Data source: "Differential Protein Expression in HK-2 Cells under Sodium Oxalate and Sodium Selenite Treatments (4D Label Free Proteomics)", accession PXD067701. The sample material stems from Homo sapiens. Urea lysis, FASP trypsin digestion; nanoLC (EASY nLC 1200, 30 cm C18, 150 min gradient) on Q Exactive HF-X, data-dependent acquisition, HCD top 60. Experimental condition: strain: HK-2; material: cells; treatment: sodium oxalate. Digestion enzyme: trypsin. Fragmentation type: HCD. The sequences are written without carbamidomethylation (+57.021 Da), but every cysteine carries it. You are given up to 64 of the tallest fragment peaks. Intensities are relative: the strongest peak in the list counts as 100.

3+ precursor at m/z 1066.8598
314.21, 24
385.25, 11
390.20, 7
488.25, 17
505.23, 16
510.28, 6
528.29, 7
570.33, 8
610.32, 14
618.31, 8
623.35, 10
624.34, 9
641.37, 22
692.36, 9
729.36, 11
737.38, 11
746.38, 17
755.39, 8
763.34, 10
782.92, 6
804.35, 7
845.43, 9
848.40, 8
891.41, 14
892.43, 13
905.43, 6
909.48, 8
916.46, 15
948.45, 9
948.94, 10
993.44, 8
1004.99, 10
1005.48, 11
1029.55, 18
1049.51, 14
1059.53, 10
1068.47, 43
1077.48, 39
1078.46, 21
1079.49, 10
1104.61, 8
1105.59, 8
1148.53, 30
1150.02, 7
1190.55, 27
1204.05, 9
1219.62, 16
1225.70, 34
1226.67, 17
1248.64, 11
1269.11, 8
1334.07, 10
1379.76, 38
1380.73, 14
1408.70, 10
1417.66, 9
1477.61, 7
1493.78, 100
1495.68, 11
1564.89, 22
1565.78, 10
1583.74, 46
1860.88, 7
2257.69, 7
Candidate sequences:
1. SLLAFDQQPAMHHSFANIIGEQGSMPSER - fairly high, 90%
Modifications: none | Molecular formula: C138H212N40O44S2 | Protein: Centromere protein F (CENPF, P49454)
Annotated peaks: b3 (314.21), y4 (488.25), y7 (763.34), y8 (891.41), b17^2 (948.45), b18^2 (1004.99), y21^2 (1148.53), y11 (1190.55), y22-NH3^2 (1204.05), y13 (1417.66)